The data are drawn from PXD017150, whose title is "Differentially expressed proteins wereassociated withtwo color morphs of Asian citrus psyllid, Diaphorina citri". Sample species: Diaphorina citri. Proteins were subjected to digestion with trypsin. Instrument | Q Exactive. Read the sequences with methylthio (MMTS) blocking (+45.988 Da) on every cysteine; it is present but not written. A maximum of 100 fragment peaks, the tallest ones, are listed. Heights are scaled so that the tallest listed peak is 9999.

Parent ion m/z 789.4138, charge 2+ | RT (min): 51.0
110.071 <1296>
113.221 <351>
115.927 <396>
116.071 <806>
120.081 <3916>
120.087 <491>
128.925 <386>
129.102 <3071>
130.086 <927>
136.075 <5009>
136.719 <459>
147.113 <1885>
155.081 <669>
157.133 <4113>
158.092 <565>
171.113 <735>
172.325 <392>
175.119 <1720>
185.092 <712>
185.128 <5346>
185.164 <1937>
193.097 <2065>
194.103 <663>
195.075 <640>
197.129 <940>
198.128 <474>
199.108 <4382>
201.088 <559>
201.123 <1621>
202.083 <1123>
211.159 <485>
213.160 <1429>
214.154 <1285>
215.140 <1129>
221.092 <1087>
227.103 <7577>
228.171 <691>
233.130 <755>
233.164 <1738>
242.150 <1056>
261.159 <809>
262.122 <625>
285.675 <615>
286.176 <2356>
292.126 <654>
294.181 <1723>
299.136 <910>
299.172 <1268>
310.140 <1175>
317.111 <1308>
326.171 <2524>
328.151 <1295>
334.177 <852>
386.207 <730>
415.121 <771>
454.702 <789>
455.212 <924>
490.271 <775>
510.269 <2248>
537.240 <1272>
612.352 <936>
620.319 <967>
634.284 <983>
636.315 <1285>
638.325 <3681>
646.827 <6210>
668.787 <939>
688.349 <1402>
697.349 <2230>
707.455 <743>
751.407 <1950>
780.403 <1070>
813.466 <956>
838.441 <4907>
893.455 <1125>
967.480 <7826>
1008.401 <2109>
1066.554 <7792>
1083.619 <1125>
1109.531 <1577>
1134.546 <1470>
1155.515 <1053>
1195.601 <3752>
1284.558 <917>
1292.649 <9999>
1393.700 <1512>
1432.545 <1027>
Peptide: ALTPEVESLQSTFR
Match probability: 99%
Competing matches: none close
Formula: C69H112N18O24
Calculated monoisotopic mass: 1576.8097 Da
Precursor error: +2.1 ppm
Share of listed intensity explained: 62%
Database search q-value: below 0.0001
Source protein: LOW QUALITY PROTEIN: microtubule-actin cross-linking factor 1, isoforms 1/2/3/5 (LOC103512109, A0A3Q0J321)
Protein positions: 1255-1268
Species: Diaphorina citri
Measured neutral mass: 1576.813 Da
Assigned peaks: 175.119 y1; 510.269 y4; 638.325 y5; 751.407 y6; 838.441 y7; 967.480 y8; 1066.554 y9; 1195.601 y10; 1292.649 y11; 646.827 y11^2; 1393.700 y12; 697.349 y12^2; 185.128 b2; 286.176 b3; 158.092 y1-NH3; 620.319 y5-H2O; 688.349 y12-H2O^2; 157.133 a2; 780.403 parent-H2O^2; 171.113 int. TP-CO; 197.129 int. LT-H2O; 199.108 int. TP; 201.123 int. SL; 214.154 int. LQ-CO; 215.140 int. LT; 227.103 int. PE; 242.150 int. LQ; 310.140 int. TPE-H2O; 326.171 int. PEV; 328.151 int. TPE; 455.212 int. PEVE; 120.081 immonium F